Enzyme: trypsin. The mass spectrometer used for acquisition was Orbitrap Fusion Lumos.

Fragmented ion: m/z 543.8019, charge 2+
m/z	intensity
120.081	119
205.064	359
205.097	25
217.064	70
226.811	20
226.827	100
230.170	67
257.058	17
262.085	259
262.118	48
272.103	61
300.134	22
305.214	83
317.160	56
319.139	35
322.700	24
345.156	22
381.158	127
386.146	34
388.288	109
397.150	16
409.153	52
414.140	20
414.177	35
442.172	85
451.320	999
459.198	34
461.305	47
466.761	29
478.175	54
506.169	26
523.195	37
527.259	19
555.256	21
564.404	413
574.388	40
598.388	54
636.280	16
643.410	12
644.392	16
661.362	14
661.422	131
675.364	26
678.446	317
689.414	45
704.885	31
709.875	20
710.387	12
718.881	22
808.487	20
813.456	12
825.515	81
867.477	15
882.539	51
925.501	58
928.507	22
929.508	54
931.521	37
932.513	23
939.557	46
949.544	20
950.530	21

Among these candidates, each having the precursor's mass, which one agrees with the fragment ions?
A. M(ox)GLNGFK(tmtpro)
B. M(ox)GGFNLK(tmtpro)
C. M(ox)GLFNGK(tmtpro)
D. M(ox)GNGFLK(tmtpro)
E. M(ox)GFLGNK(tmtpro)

B, namely M(ox)GGFNLK(tmtpro).

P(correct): 0.99
Annotated peaks:
ion	m/z
immonium F	120.08
b2	205.06
internal GF	205.10
b3	262.09
internal FN	262.12
tag ion	305.21
internal GFN	319.14
b4-CH4SO	345.16
a4	381.16
b4	409.15
y1	451.32
b5-CH4SO	459.20
b5-NH3	506.17
b5	523.20
y2	564.40
b6	636.28
y3-NH3	661.42
y3	678.45
y4-NH3	808.49
y4	825.52
y5	882.54
y6	939.56